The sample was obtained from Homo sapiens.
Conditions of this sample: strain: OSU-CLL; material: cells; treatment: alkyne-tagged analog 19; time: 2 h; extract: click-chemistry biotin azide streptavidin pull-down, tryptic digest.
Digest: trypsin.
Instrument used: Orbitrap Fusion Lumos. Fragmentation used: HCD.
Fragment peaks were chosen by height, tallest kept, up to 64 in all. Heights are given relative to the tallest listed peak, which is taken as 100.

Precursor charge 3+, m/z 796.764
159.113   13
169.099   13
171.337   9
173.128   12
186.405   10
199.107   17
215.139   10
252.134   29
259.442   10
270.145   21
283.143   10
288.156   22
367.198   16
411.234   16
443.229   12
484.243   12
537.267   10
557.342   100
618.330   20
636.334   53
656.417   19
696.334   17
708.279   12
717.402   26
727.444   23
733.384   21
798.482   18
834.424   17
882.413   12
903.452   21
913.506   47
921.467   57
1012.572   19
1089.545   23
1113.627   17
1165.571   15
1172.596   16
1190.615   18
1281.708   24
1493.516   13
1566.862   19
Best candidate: SVPPATPATPTSPATVDAAVPGAGKK
Match confidence: 90%
Runners-up: -
Calculated mass: 2387.2696 Da; Matched intensity: 49%; Protein: Phostensin (PPP1R18, Q6NYC8); Position in protein: 479-504; Species: Homo sapiens; Stretches of unproven order: S1-T9, P10-S12, P13-A14, P21-K26
Annotated peaks: 557.342 = y6; 656.417 = y7; 727.444 = y8; 798.482 = y9; 913.506 = y10; 1012.572 = y11; 1113.627 = y12; 1281.708 = y14; 1566.862 = y17; 169.099 = b2-H2O; 1089.545 = b12-H2O; 159.113 = a2; 252.134 = PAT-H2O internal; 270.145 = PAT internal; 367.198 = PPAT internal; 411.234 = PGAGK internal; 484.243 = PATVD internal